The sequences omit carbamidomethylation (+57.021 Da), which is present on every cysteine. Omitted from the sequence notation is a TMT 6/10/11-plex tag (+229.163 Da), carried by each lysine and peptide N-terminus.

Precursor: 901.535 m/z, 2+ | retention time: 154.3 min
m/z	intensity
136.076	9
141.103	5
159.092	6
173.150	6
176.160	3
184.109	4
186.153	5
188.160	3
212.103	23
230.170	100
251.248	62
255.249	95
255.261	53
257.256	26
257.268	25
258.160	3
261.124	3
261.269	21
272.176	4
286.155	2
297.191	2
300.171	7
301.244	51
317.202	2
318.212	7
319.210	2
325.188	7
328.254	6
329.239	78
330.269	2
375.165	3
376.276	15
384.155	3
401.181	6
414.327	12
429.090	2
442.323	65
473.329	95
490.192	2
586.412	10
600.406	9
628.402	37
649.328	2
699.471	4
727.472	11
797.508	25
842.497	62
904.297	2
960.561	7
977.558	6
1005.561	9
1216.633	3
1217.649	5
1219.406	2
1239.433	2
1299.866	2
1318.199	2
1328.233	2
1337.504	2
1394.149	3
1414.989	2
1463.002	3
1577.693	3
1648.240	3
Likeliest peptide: VIWVDYPNLPK (secure)
Mods: only the fixed ones | Theoretical neutral mass: 1801.0544 Da | Intensity explained: 63% | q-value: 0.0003 | Neutral mass: 1801.055 Da
Fragment matches:
376.276	y1
473.329	y2
586.412	y3
797.508	y5
329.239	b1
442.323	b2
628.402	b3
727.472	b4
842.497	b5
1005.561	b6
301.244	a1
414.327	a2
600.406	a3
699.471	a4
184.109	internal PN-28
212.103	internal PN
258.160	internal WV-28
261.124	internal YP
272.176	internal IW-28
286.155	internal WV
300.171	internal IW
325.188	internal PNL
375.165	internal YPN
401.181	internal WVD
490.192	internal DYPN
136.076	immonium Y
159.092	immonium W
230.170	intact tag

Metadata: Source species: Cyprinodon variegatus. Recorded for this sample: run type: fraction series; material: liver; sex: male; TMT mix: 5 ethinyl estradiol 100 ng/L pools and 5 solvent control (DMSO) pools; time: 7 days exposure. Proteolytic enzyme: trypsin. Measurements were performed with LTQ Orbitrap Elite as the instrument.